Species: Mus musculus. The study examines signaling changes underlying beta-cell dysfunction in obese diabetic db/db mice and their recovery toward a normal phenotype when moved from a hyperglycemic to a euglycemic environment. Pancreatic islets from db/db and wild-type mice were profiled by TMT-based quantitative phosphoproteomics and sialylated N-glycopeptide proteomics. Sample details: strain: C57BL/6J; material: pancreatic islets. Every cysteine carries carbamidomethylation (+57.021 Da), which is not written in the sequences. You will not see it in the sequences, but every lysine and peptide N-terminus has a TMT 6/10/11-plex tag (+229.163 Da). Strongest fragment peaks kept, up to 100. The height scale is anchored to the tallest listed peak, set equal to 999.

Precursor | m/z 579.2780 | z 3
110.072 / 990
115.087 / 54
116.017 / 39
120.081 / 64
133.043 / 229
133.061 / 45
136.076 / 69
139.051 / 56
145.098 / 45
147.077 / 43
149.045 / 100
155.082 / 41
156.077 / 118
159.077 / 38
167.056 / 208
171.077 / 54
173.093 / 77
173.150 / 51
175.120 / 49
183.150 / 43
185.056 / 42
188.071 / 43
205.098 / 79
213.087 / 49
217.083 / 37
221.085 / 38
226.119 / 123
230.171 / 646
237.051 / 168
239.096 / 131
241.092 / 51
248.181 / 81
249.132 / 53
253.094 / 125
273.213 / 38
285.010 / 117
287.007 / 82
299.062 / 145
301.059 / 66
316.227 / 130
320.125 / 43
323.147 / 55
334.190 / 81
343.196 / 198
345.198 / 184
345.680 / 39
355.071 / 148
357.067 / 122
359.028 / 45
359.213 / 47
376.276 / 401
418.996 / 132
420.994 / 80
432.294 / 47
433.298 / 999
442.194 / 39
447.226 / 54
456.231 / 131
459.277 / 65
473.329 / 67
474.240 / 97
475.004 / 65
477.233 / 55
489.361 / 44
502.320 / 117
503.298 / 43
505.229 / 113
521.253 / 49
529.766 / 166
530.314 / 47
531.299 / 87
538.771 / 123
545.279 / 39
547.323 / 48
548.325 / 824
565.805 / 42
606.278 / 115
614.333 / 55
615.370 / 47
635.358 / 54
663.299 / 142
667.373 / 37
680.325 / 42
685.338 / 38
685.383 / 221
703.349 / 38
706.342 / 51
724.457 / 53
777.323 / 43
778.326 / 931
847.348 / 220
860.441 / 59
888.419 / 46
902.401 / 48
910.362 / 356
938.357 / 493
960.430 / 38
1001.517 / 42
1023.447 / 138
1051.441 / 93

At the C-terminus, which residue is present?
It is lysine (K).

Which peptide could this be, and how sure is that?
N(deam)CTGDCVHEGK - 0.99

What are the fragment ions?
110.072 is Imm-H, 133.043 is Imm-C(cam), 230.171 is whole tag, 345.198 is b1, 376.276 is y1, 433.298 is y2, 477.233 is a2, 505.229 is b2, 606.278 is b3, 663.299 is b4, 778.326 is b5, 910.362 is a6, 938.357 is b6

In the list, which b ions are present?
b1, b2, b3, b4, b5 and b6.